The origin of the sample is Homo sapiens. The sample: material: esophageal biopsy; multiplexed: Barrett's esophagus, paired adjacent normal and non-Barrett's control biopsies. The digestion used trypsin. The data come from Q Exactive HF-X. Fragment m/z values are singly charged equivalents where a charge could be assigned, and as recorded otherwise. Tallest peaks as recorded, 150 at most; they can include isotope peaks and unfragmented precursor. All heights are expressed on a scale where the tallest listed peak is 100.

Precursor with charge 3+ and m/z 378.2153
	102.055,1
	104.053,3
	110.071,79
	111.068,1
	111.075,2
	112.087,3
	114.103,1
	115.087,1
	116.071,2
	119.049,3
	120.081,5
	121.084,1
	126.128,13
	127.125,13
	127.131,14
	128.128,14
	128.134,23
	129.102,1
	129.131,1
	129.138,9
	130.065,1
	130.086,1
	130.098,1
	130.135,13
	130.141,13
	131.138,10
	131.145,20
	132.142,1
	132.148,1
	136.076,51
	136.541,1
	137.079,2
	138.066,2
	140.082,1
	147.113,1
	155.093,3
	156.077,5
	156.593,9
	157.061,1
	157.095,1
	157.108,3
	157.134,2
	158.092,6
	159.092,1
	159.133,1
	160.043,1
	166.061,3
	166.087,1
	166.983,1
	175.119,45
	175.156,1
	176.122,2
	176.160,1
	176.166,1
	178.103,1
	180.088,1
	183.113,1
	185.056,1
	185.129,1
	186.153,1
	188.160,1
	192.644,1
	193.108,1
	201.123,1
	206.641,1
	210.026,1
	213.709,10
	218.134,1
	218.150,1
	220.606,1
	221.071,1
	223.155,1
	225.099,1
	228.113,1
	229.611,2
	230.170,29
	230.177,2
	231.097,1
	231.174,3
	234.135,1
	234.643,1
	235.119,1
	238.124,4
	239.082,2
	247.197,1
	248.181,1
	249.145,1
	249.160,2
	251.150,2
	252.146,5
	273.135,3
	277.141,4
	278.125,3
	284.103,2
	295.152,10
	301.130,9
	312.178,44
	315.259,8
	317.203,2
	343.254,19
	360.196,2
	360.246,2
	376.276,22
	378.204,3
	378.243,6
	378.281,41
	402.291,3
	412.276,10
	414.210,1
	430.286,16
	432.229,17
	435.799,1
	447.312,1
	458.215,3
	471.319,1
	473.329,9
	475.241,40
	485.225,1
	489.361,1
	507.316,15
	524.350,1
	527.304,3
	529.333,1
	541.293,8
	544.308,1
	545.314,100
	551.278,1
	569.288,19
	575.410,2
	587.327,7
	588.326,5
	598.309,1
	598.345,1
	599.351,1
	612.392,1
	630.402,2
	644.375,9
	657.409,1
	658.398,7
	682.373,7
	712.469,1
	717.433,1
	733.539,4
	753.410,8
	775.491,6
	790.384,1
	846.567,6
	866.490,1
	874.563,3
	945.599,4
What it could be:
* [+229.1629]-LSDLYHR (highly likely)
Intensity explained: 67% | Backbone bonds with an ion: 6 of 6 | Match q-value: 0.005 | Protein match: Vacuolar fusion protein MON1 homolog B (MON1B, Q7L1V2) | Position in protein: 448-454
Ion assignments: y1 +R 175.119, y2 +H 312.178, y2++ 156.593, y3 +Y 475.241, y3++ 238.124, y6 +SDL 790.384, b1 +[+229.1629]-L 343.254, b2 +S 430.286, b3 +D 545.314, b4 +L 658.398, y1-H2O 157.108, y1-NH3 158.092, y2-NH3 295.152, y3-NH3 458.215, y3-NH3++ 229.611, b2-H2O 412.276, b3-H2O 527.304, a1 315.259, a2 402.291, a4 630.402, YH-CO internal 273.135, YH internal 301.130, imm(H) 110.071, imm(R-NH3) 112.087, imm(Y) 136.076, tag ion 230.170, reporter 126.128, reporter 127.125, reporter 127.131, reporter 128.128, reporter 128.134, reporter 129.131, reporter 129.138, reporter 130.135, reporter 130.141, reporter 131.138, reporter 131.145, imm(H) isotope 111.075, reporter isotope 132.142, reporter isotope 132.148, imm(Y) isotope 137.079, y2++ isotope 157.095, y1 isotope 176.122, tag ion isotope 231.174